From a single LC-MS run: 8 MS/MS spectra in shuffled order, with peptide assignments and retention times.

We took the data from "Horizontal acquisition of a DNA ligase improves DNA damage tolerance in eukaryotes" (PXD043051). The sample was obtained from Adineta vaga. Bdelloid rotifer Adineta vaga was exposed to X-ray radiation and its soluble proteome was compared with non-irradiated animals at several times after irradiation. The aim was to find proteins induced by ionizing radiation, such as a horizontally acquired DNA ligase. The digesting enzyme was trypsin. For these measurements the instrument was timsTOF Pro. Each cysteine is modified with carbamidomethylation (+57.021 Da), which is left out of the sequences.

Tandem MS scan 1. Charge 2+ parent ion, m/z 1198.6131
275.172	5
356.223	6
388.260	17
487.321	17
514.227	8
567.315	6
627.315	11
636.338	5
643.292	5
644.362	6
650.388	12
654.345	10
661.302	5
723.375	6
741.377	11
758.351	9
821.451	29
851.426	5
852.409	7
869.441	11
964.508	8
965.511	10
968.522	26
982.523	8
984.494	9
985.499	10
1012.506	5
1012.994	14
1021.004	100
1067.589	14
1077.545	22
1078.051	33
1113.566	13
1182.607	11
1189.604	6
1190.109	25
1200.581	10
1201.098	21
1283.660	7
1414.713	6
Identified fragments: 275.172 = y2, 356.223 = b3, 388.260 = y3, 487.321 = y4, 514.227 = int. PNSSQ, 567.315 = b5, 627.315 = int. PNSSQL, 636.338 = b6-H2O, 650.388 = y5, 654.345 = b6, 723.375 = b7-H2O, 741.377 = b7, 821.451 = y7, 851.426 = b8-H2O, 852.409 = b8-NH3, 869.441 = b8, 964.508 = b9-H2O, 965.511 = b9-NH3, 968.522 = y8, 982.523 = b9, 1012.506 = y18-NH3^2, 1021.004 = y18^2, 1067.589 = y9, 1077.545 = y19^2, 1078.051 = y19^2 13C, 1113.566 = b10, 1182.607 = y10, 1189.604 = prec-H2O^2, 1190.109 = prec-NH3^2, 1283.660 = y11, 1414.713 = y12
What it could be:
- EILPNSSQLMTDVFGNYVIQK 99%
RT (min): 92.3

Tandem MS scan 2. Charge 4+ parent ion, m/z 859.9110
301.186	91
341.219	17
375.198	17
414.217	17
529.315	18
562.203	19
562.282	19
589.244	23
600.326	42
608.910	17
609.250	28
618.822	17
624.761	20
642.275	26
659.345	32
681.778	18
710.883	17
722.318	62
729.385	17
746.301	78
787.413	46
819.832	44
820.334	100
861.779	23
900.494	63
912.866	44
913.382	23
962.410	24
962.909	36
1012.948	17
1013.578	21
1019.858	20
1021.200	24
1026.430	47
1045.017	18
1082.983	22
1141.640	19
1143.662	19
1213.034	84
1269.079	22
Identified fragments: 301.186 = y3, 341.219 = int. VQL, 562.203 = b5, 589.244 = b10^2, 608.910 = b15^3, 609.250 = b15^3 13C, 624.761 = b11^2, 659.345 = y6, 681.778 = b12^2, 722.318 = b18^3, 746.301 = b13^2, 787.413 = y7, 819.832 = b14^2, 900.494 = y8, 912.866 = b15^2, 962.410 = b16^2, 962.909 = b16^2 13C, 1013.578 = y9, 1026.430 = b17^2, 1082.983 = b18^2, 1141.640 = y10, 1269.079 = b21^2
What it could be:
- DDHGHLMQQDANEFWVQLMQILQMNIPGK 99%
RT (min): 100.8

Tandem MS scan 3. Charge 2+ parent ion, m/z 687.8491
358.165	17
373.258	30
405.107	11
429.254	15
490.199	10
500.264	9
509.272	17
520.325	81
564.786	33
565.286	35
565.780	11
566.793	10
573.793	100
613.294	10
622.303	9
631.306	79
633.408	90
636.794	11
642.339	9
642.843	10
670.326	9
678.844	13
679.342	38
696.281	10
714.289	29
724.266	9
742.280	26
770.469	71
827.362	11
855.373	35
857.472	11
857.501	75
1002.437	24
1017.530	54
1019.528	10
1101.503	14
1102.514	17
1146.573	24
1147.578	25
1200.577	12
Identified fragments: 358.165 = b3, 373.258 = y3, 405.107 = int. DEC, 429.254 = y7^2, 500.264 = y8-H2O^2, 509.272 = y8^2, 520.325 = y4, 564.786 = y9-H2O^2, 565.286 = y9-NH3^2, 573.793 = y9^2, 622.303 = y10-H2O^2, 631.306 = y10^2, 633.408 = y5, 678.844 = prec-H2O^2, 679.342 = prec-NH3^2, 714.289 = a6, 724.266 = b6-H2O, 742.280 = b6, 770.469 = y6, 855.373 = b7, 857.501 = y7, 1002.437 = b8, 1017.530 = y8, 1101.503 = b9, 1102.514 = b9 13C, 1146.573 = y9, 1147.578 = y9 13C, 1200.577 = b10
What it could be:
- LDECSHLFVVR 99%
RT (min): 42.9

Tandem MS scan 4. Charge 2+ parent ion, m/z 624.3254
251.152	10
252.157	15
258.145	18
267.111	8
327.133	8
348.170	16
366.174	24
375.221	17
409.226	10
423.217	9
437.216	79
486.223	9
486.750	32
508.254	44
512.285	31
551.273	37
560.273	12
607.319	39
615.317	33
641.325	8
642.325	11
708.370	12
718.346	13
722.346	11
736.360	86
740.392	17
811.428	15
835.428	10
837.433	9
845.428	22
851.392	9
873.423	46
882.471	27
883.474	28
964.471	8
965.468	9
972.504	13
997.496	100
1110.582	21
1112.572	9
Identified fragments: 251.152 = b2, 258.145 = y2-H2O, 348.170 = b3-H2O, 366.174 = b3, 437.216 = b4, 486.750 = b9^2, 508.254 = b5, 551.273 = b10^2, 607.319 = b6, 615.317 = prec-H2O^2, 641.325 = y5, 722.346 = b7, 740.392 = y6, 811.428 = y7, 882.471 = y8, 883.474 = y8 13C, 972.504 = b9, 997.496 = y9, 1110.582 = y10
What it could be:
- HLDAAVDHLEK 99%
RT (min): 12.6

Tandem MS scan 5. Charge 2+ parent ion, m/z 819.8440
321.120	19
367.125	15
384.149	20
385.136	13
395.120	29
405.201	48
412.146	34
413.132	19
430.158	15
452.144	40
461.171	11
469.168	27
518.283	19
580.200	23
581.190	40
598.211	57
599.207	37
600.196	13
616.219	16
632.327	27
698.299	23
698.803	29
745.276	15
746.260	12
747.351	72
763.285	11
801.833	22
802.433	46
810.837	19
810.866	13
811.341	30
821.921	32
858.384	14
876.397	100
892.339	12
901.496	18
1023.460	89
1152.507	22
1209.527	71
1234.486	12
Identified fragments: 405.201 = y3, 412.146 = b4-H2O, 413.132 = b4-NH3, 430.158 = b4, 469.168 = b5-H2O, 518.283 = y4, 598.211 = b6-H2O, 616.219 = b6, 632.327 = y5, 698.299 = y12^2, 698.803 = y12^2 13C, 745.276 = b7-H2O, 746.260 = b7-NH3, 747.351 = y6, 763.285 = b7, 810.837 = prec-H2O^2, 811.341 = prec-H2O^2 13C, 858.384 = y7-H2O, 876.397 = y7, 892.339 = b8, 1023.460 = y8, 1152.507 = y9, 1209.527 = y10, 1234.486 = b11
What it could be:
- ENGEGEFEDNIEEK 99%
RT (min): 35.0

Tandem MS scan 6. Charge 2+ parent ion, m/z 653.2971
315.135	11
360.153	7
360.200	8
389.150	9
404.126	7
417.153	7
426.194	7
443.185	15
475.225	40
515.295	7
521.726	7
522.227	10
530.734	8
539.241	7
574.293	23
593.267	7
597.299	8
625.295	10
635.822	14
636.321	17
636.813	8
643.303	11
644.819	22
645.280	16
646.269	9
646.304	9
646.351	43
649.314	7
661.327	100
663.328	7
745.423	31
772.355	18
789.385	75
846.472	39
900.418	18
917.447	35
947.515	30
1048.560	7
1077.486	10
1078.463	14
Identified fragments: 360.200 = y3, 389.150 = b3, 404.126 = int. DCQ, 417.153 = int. CQQ, 475.225 = y4, 530.734 = y9-NH3^2, 539.241 = y9^2, 574.293 = y5, 661.327 = y6, 772.355 = y7-NH3, 789.385 = y7, 900.418 = y8-NH3, 917.447 = y8, 1077.486 = y9
What it could be:
- LDCQQSVDNAR 99%
RT (min): 13.0

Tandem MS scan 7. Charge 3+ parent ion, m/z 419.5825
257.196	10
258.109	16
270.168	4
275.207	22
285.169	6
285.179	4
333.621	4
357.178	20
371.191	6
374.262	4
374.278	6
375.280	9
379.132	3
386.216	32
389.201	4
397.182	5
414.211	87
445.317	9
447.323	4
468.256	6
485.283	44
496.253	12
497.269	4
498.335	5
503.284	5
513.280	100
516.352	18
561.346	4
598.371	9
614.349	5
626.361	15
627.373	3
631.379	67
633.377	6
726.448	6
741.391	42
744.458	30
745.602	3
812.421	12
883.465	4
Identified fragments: 257.196 = y2-H2O, 258.109 = int. QE, 275.207 = y2, 285.169 = b2, 357.178 = int. QEV, 371.191 = b6^2, 374.278 = y3, 386.216 = a3, 397.182 = b3-NH3, 414.211 = b3, 445.317 = y4, 485.283 = a4, 496.253 = b4-NH3, 513.280 = b4, 516.352 = y5, 598.371 = a5, 614.349 = y6-NH3, 626.361 = b5, 631.379 = y6, 726.448 = y7-H2O, 741.391 = b6, 744.458 = y7, 812.421 = b7, 883.465 = b8
What it could be:
- RQEVLDAAVKK 99%
RT (min): 10.1

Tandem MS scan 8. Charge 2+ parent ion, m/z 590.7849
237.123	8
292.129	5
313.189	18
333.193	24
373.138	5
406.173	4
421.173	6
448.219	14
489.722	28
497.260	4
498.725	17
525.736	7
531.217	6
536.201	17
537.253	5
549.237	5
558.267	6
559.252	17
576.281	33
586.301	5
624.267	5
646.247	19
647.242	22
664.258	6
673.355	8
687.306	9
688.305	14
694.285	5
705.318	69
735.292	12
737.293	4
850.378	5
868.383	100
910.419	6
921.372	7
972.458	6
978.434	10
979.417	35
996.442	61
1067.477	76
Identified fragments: 292.129 = int. QY, 313.189 = b3, 333.193 = y2, 373.138 = int. EQD, 421.173 = int. QYE, 448.219 = y3, 489.722 = y7-H2O^2, 498.725 = y7^2, 525.736 = y8-NH3^2, 536.201 = int. YEQD, 558.267 = y4-H2O, 559.252 = y4-NH3, 576.281 = y4, 687.306 = y5-H2O, 705.318 = y5, 850.378 = y6-H2O, 868.383 = y6, 978.434 = y7-H2O, 979.417 = y7-NH3, 996.442 = y7, 1067.477 = y8
What it could be:
- IAQYEQDWK 99%
RT (min): 29.5